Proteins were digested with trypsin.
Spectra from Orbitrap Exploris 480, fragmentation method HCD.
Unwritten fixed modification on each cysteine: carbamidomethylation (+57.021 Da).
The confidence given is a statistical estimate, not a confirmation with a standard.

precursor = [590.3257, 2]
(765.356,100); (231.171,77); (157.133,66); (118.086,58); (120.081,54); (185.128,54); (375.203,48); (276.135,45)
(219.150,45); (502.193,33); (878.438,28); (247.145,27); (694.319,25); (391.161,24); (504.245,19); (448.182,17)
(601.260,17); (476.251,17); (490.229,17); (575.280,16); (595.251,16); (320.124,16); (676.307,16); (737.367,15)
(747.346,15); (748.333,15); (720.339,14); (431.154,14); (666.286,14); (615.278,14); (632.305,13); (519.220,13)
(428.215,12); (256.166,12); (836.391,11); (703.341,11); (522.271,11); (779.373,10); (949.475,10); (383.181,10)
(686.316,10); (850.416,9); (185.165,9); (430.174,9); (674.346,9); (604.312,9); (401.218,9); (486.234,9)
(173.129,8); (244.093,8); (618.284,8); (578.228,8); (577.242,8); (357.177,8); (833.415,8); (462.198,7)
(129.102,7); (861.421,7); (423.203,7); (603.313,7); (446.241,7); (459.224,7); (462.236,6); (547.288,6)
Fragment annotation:
- y1+, 118.09
- y2+, 231.17
- b2+, 247.15
- b3+, 375.20
- b4+, 522.27
- b6+, 694.32
- b7+, 765.36
- b8+, 878.44
- b9+, 949.48
- b6-H2O+, 676.31
- b7-H2O+, 747.35
- b7-NH3+, 748.33
- b8-NH3+, 861.42
- a2+, 219.15
- internal AI-CO, 157.13
- internal AI, 185.13
- internal GDA, 244.09
- internal AIA, 256.17
- internal FQ, 276.14
- internal FGD, 320.12
- internal GDAI, 357.18
- internal FGDA, 391.16
- internal FQF, 423.20
- internal QFGD, 448.18
- imm(F), 120.08
Putative peptide: VFQFGDAIAIV - 99%
Mods: none | Mass error: +2.8 ppm | Explained intensity: 64% | Bonds covered: 8 of 10 | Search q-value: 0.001 | Order not shown by the fragments: V1-F2, G5-D6